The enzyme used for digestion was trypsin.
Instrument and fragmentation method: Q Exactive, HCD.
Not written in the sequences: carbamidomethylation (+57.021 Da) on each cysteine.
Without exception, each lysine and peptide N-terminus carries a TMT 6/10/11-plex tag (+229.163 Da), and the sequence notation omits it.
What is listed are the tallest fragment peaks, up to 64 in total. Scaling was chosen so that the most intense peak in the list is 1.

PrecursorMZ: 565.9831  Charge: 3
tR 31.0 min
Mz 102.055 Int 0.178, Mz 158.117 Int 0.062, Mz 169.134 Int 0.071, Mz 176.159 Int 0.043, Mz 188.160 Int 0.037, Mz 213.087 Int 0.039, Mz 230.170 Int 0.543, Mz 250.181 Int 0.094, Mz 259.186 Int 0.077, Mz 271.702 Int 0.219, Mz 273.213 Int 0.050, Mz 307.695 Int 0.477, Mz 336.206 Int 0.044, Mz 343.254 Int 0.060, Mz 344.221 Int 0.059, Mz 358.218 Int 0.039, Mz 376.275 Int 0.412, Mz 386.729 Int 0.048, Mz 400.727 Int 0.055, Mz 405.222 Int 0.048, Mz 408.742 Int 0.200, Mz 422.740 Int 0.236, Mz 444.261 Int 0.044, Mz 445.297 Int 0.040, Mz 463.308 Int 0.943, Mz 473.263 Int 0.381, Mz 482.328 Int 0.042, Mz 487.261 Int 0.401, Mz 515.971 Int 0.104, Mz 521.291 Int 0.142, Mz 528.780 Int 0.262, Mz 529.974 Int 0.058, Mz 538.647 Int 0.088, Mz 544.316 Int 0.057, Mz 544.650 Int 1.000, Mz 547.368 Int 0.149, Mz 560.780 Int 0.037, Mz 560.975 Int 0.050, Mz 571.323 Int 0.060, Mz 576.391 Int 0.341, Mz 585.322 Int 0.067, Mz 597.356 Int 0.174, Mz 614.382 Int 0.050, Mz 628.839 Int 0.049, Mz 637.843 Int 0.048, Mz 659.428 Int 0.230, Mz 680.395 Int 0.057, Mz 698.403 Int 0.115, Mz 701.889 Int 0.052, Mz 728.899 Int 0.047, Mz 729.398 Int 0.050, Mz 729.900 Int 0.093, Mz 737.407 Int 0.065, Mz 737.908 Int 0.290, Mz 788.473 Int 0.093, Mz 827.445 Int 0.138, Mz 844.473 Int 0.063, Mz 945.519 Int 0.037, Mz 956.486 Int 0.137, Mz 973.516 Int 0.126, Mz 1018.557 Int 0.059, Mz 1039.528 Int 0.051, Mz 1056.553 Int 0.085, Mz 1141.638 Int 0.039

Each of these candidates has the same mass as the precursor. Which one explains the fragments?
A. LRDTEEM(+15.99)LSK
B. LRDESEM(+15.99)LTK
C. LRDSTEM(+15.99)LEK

It is A, LRDTEEM(+15.99)LSK. For the b and y ions, the match counts are 13 for A, 5 for B and 5 for C.

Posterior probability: 99%
Fragment ions: 102.06 is imm. E | 230.17 is tag ion | 250.18 is b2++ | 307.70 is b3++ | 343.25 is b1 | 358.22 is b4++ | 376.28 is y1 | 422.74 is b5++ | 445.30 is y2-H2O | 463.31 is y2 | 482.33 is b2-NH3 | 487.26 is b6++ | 544.65 is precursor-CH4SO+++ | 560.78 is b7++ | 576.39 is y3 | 597.36 is b3-NH3 | 614.38 is b3 | 659.43 is y4-CH4SO | 698.40 is b4-NH3 | 788.47 is y5-CH4SO | 827.45 is b5-NH3 | 844.47 is b5 | 945.52 is a6 | 956.49 is b6-NH3 | 973.52 is b6 | 1018.56 is y7-CH4SO | 1056.55 is b7-CH4SO